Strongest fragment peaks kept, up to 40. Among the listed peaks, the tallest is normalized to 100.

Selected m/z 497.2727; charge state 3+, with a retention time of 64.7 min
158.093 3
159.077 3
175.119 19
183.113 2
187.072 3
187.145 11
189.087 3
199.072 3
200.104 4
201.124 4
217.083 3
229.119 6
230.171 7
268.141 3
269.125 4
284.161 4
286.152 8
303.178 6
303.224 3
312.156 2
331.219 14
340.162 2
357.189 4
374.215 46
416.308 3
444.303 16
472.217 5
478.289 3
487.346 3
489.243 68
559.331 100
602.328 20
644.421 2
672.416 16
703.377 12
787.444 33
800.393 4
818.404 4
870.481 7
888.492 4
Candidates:
#1 (tmt)-TLDLDTLDAQR, near certain
Modified residues: a TMT 6/10/11-plex tag on the N-terminus
Calculated monoisotopic mass: 1488.7987 Da
Explained intensity: 93%
Bond coverage: 10 of 10
Species: Drosophila melanogaster
Precursor neutral mass: 1488.796 Da
Order not fixed by the main ion series: none
Peak annotations:
m/z 175.119: y1+ +R
m/z 303.178: y2+ +Q
m/z 374.215: y3+ +A
m/z 489.243: y4+ +D
m/z 602.328: y5+ +L
m/z 703.377: y6+ +T
m/z 818.404: y7+ +D
m/z 331.219: b1+ +(tmt)-T
m/z 444.303: b2+ +L
m/z 559.331: b3+ +D
m/z 672.416: b4+ +L
m/z 787.444: b5+ +D
m/z 888.492: b6+ +T
m/z 158.093: y1-NH3+
m/z 286.152: y2-NH3+
m/z 357.189: y3-NH3+
m/z 472.217: y4-NH3+
m/z 800.393: y7-H2O+
m/z 870.481: b6-H2O+
m/z 303.224: a1+
m/z 416.308: a2+
m/z 644.421: a4+
m/z 159.077: internal-DA-CO
m/z 187.072: internal-DA
m/z 189.087: internal-DT-CO
m/z 199.072: internal-DT-H2O
m/z 200.104: internal-AQ
m/z 201.124: internal-LD-CO
m/z 217.083: internal-DT
m/z 229.119: internal-LD
m/z 230.171: tag ion

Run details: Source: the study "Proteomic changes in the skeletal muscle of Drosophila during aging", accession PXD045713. Source organism: Drosophila melanogaster. Conditions of this sample: run type: fraction series; strain: w1118; material: thorax (skeletal muscle), male; mixed conditions: age 1 week and 8 weeks; fraction: 11. Digestion of the proteins employed trypsin. Which instrument and fragmentation? Orbitrap Fusion and HCD.